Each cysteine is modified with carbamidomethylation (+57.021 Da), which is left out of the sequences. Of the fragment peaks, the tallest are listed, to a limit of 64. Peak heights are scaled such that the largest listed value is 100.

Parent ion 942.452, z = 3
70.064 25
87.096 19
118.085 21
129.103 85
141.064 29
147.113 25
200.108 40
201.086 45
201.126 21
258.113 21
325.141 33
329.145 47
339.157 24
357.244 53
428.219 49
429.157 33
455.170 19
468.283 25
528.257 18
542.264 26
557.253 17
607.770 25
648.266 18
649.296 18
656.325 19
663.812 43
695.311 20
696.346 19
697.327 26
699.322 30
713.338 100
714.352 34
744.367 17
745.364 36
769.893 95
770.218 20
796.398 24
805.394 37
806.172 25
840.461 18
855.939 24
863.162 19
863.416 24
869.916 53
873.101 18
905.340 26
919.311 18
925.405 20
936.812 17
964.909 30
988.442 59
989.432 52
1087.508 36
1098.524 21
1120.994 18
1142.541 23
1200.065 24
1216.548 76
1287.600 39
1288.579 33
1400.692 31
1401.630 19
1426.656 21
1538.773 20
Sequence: AGAEVNDIKSPDEVIAEVDEEEEPIK
Confidence in the match: 90%
Mods: none; Matched intensity: 54%; Cleavages seen: 12 of 25; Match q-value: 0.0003; Source protein: Phosphoesterase (hflC, I3R2N0); Protein positions: 348-373; Taxon: Haloferax mediterranei; Measured neutral mass: 2824.334 Da; Residues whose order the peaks leave open: A1-E4, D7-E13, D19-E20, P24-I25
Identified fragments:
ion	m/z
y1	147.11
y3	357.24
y6	744.37
y8	988.44
y9	1087.51
y10	1216.55
y11	1287.60
y12	1400.69
y20^2	1142.54
b4	329.15
b5	428.22
b6	542.26
b13^2	663.81
b14^2	713.34
b15	1538.77
b15^2	769.89
b16^2	805.39
b17^2	869.92
y1-18	129.10
y4-18	468.28
y15-18^2	863.42
b16-18^2	796.40
int. AE	201.09
int. SPDE	429.16
imm. P	70.06

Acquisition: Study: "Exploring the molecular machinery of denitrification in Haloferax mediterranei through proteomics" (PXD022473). The sample analysed here came from Haloferax mediterranei ATCC 33500. Conditions of this sample: strain: R-4 (ATCC 33500); material: membrane fraction (detergent micelles); genotype: wild type; treatment: anaerobic with 50 mM nitrate (denitrifying); time: 6 days anaerobic incubation; medium: 20% salt water with 0.5% yeast extract; extract: Triton X-100 solubilised membrane proteins; method: reversed-phase peptide LC, positive ESI QTOF, Auto MS/MS. Cleaved with trypsin. MS2 fragmentation method: CID.